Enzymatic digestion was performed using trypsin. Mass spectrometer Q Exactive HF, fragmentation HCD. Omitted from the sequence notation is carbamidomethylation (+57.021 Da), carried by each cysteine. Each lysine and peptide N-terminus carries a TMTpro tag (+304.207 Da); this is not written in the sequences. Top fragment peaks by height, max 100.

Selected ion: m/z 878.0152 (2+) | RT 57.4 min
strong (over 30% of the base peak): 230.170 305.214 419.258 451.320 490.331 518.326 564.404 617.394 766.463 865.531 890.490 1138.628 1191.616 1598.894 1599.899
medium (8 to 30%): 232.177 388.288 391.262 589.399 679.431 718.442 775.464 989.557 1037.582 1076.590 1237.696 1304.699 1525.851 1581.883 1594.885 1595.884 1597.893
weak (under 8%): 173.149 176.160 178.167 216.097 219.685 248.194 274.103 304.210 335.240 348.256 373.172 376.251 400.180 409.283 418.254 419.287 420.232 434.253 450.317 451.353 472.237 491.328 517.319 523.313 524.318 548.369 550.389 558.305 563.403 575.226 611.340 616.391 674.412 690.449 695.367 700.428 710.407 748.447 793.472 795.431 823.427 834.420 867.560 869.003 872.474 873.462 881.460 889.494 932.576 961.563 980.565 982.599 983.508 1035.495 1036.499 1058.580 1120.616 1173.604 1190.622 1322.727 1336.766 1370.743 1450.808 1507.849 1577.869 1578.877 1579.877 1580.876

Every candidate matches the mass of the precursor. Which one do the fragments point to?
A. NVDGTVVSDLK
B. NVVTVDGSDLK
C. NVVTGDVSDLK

The answer is C. How many b and y ions match? 14 for A, 16 for B and 20 for C.

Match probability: 0.99
What each peak is: internal-TGD 274.10; cleaved tag 305.21; internal-VTGD 373.17; a1 391.26; b1 419.26; y1 451.32; a2 490.33; b2 518.33; y2 564.40; a3 589.40; b3 617.39; y3 679.43; a4 690.45; b4-H2O 700.43; b4 718.44; y4-H2O 748.45; y4 766.46; b5 775.46; y5 865.53; precursor-H2O++ 869.00; b6-H2O 872.47; b6-NH3 873.46; b6 890.49; a7 961.56; y6 980.57; b7 989.56; y7 1037.58; b8-H2O 1058.58; b8 1076.59; y8-H2O 1120.62; y8 1138.63; b9-H2O 1173.60; b9 1191.62; y9 1237.70; b10 1304.70; y10 1336.77